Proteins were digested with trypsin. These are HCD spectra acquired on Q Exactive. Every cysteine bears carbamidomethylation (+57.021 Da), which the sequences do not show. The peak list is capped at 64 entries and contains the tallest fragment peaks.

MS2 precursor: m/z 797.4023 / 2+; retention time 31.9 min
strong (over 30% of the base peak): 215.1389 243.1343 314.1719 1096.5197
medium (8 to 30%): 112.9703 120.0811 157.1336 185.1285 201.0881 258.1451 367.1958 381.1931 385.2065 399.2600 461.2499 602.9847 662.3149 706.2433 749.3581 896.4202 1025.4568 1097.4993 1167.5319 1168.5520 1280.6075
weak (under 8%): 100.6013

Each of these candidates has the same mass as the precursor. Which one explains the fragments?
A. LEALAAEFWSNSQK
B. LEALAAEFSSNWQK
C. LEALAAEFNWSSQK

(B)

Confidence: 0.99
Matched peaks:
461.2499 y3
662.3149 y5
749.3581 y6
896.4202 y7
1025.4568 y8
1096.5197 y9
1167.5319 y10
1280.6075 y11
243.1343 b2
314.1719 b3
258.1451 y2-NH3
215.1389 a2
157.1336 internal AL-CO
185.1285 internal AL
201.0881 internal EA
385.2065 internal EALA
120.0811 immonium F